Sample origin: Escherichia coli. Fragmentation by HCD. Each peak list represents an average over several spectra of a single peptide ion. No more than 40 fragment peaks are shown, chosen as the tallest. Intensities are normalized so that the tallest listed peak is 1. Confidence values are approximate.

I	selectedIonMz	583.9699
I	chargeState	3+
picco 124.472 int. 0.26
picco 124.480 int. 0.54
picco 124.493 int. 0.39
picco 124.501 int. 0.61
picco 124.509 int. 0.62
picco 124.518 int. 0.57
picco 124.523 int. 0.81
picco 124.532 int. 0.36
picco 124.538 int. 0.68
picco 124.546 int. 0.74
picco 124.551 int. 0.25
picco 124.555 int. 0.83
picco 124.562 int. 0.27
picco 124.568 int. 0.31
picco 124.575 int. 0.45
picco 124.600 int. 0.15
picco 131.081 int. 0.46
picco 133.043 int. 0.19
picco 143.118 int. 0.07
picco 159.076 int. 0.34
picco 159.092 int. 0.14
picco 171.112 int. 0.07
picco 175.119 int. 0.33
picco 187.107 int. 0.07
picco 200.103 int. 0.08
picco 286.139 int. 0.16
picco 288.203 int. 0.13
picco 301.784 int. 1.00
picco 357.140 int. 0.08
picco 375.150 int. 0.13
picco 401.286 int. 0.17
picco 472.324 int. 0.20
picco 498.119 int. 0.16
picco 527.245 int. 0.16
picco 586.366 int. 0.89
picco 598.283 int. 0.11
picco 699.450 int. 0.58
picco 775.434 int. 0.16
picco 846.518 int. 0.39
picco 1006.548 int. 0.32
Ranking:
1. SATDVAAQC[+57.0215]FLNALIR (prob. 0.99)
Calculated mass: 1748.8880 Da
Matched intensity: 33%
Order not shown by the fragments: S1-A2, T3-D4, V5-Q8
Assigned peaks: 175.119 y(1), 288.203 y(2), 401.286 y(3), 472.324 y(4), 586.366 y(5), 699.450 y(6), 846.518 y(7), 1006.548 y(8), 159.076 b(2), 375.150 b(4), 357.140 b(4)-H2O, 527.245 b(6)-H2O, 598.283 b(7)-H2O, 131.081 a(2), 286.139 int DVA, 133.043 C(cam) immonium